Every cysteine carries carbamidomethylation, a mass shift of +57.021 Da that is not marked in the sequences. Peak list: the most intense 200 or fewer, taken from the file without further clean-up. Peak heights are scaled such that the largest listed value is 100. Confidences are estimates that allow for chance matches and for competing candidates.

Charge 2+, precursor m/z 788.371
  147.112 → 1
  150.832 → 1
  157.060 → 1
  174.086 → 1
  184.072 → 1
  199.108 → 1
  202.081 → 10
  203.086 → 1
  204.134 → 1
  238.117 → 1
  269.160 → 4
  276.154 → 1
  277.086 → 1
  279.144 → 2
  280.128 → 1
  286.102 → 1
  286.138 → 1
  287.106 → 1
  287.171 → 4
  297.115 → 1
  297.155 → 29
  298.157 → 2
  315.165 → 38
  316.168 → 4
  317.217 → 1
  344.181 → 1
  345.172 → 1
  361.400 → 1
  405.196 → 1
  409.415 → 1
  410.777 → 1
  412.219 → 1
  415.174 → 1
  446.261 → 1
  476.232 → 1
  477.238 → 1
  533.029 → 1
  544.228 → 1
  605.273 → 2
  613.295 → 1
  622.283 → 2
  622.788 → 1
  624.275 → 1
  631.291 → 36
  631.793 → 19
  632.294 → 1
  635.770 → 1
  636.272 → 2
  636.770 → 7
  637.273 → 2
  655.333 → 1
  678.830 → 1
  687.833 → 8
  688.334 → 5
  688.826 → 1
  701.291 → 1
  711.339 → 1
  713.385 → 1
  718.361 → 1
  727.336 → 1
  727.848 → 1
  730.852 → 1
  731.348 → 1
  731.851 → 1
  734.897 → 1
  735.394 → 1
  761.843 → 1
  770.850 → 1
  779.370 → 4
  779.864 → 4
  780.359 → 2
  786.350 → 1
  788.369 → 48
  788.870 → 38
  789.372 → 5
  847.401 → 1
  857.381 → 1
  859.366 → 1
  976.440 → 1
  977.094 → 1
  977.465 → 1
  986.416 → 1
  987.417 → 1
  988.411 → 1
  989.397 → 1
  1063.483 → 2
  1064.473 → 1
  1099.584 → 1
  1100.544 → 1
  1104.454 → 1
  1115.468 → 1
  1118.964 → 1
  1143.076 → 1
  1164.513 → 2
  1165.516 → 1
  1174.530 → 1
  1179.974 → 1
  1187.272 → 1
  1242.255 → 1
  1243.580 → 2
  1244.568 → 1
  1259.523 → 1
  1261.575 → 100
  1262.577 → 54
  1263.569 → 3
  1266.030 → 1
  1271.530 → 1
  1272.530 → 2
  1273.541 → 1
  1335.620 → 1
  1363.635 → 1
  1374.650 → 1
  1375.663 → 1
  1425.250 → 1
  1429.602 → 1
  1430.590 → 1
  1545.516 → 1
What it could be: {"NSIPTSEEIEAEEK": "90%"}
Chemical formula: C65H106N16O29
Monoisotopic mass: 1574.7312 Da
Share of listed intensity explained: 89%
Neutral mass: 1574.727 Da
Order not shown by the fragments: none
Assigned peaks:
y1	147.11
a2	174.09
b2-H2O	184.07
PT internal	199.11
b2	202.08
b2+i	203.09
y2	276.15
PTS internal	286.14
a3	287.17
b3-H2O	297.16
b3-H2O+i	298.16
b3	315.17
b3+i	316.17
y3	405.20
b4	412.22
y4	476.23
y4+i	477.24
y5	605.27
y11-H2O²⁺	622.28
y11-H2O²⁺+i	622.79
y11²⁺	631.29
y11²⁺+i	631.79
y11²⁺+2i	632.29
y12-H2O²⁺	678.83
y12²⁺	687.83
y12²⁺+i	688.33
y6	718.36
y13²⁺	731.35
y13²⁺+i	731.85
precursor-H2O²⁺	779.37
precursor-NH3²⁺	779.86
precursor-NH3²⁺+i	780.36
precursor²⁺	788.37
precursor²⁺+i	788.87
precursor²⁺+2i	789.37
y7	847.40
y8	976.44
y9	1063.48
y10	1164.51
y10+i	1165.52
y11	1261.58
y11+i	1262.58
y12	1374.65
y12+i	1375.66

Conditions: Recorded for this sample: run type: standard. The method of fragmentation was HCD. Sample: chemically synthesised peptides.